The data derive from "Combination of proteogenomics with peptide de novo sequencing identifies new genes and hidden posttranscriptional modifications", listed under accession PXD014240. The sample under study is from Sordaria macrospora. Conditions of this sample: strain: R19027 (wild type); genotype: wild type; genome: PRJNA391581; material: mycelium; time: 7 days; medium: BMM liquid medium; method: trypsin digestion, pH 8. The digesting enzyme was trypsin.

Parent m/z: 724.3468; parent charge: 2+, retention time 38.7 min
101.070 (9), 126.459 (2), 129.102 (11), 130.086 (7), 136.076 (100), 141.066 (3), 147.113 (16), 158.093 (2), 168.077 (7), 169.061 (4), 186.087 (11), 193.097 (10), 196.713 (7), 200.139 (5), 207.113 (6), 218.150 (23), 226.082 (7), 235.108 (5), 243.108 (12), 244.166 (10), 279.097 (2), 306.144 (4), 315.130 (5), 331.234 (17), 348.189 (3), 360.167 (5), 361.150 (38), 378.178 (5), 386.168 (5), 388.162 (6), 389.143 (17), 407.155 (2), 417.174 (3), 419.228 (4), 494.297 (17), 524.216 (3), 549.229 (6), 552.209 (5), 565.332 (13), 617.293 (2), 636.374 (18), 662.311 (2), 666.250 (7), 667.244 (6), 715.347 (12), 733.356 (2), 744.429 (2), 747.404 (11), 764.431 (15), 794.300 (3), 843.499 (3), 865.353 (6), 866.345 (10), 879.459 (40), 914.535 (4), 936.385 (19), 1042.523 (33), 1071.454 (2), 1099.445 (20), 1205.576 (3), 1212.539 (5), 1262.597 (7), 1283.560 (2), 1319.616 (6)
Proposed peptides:
#1 QGGYYDQAAYLAK	0.99
Modifications: none; Calculated monoisotopic mass: 1446.6779 Da; Explained intensity: 83%; Backbone bonds with an ion: 12 of 12; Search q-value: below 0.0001; Neutral mass: 1446.679 Da; Order not fixed by the main ion series: none
Peak assignments:
101.070 9 a1
126.459 2 ?
129.102 11 y1-H2O
130.086 7 y1-NH3
136.076 100 Y immonium
141.066 3 ?
147.113 16 y1
158.093 2 a2
168.077 7 b2-H2O
169.061 4 b2-NH3
186.087 11 b2
193.097 10 ?
196.713 7 ?
200.139 5 y2-H2O
207.113 6 AY-CO internal
218.150 23 y2
226.082 7 b3-NH3
235.108 5 AY internal
243.108 12 b3
244.166 10 ?
279.097 2 YD internal
306.144 4 AAY internal
315.130 5 DQA internal
331.234 17 y3
348.189 3 AYL internal
360.167 5 ?
361.150 38 ?
378.178 5 ?
386.168 5 DQAA internal
388.162 6 b4-H2O
389.143 17 b4-NH3
407.155 2 YDQ internal
417.174 3 ?
419.228 4 AAYL internal
494.297 17 y4
524.216 3 ?
549.229 6 ?
552.209 5 b5-NH3
565.332 13 y5
617.293 2 ?
636.374 18 y6
662.311 2 ?
666.250 7 b6-H2O
667.244 6 b6-NH3
715.347 12 parent-H2O 2+
733.356 2 ?
744.429 2 ?
747.404 11 y7-NH3
764.431 15 y7
794.300 3 b7-H2O
843.499 3 ?
865.353 6 b8-H2O
866.345 10 b8-NH3
879.459 40 y8
914.535 4 ?
936.385 19 b9-H2O
1042.523 33 y9
1071.454 2 ?
1099.445 20 b10-H2O
1205.576 3 y10
1212.539 5 b11-H2O
1262.597 7 y11
1283.560 2 b12-H2O
1319.616 6 y12